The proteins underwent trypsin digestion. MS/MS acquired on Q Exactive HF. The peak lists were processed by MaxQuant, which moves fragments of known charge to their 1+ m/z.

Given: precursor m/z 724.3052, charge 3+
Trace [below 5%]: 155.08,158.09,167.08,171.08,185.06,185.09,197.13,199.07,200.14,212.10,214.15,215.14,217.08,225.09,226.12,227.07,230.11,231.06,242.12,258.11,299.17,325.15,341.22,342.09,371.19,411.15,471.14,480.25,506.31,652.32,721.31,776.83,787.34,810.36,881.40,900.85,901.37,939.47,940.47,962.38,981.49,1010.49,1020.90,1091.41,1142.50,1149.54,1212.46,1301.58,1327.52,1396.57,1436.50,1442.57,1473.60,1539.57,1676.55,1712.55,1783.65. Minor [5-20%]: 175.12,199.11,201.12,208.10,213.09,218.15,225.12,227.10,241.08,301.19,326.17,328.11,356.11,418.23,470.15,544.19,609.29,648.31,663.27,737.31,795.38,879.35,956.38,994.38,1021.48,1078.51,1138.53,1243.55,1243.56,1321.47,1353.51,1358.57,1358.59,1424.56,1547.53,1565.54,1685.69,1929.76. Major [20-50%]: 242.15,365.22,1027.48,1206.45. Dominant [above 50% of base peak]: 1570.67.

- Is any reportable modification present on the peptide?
  No, none to report.

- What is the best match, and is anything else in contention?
  LQEDDPDDTDFRDEDFAK
Match confidence: 0.99
Not ruled out: n/a

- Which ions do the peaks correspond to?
  185.09 (int DP-CO); 199.07 (int DT-H2O); 200.14 (y2-H2O); 201.12 (y2-NH3); 213.09 (int DP); 214.15 (a2); 217.08 (int DT); 218.15 (y2); 225.12 (b2-NH3); 230.11 (int QE-CO); 231.06 (int DD); 242.15 (b2); 258.11 (int QE); 328.11 (int DDP); 365.22 (y3); 371.19 (b3); 480.25 (y4); 544.19 (int PDDTD); 609.29 (y5); 737.31 (y12 2+); 776.83 (y13-H2O 2+); 956.38 (y16-H2O 2+); 1020.90 (y17-NH3 2+); 1027.48 (y8); 1243.56 (y10); 1358.59 (y11); 1473.60 (y12); 1570.67 (y13); 1685.69 (y14); 1929.76 (y16)

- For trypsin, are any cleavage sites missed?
  n = 1; after R12.

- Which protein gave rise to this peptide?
  calcium/calmodulin-dependent protein kinase (BJF96_g4720, A0A2J8FFQ5), residues 319 to 336.

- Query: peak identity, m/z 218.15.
  m/z 218.15 is due to y2, that is, the last 2 residues (AK), charge 1+.

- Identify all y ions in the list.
  y2, y3, y4, y5, y8, y10, y11, y12, y13, y14 and y16.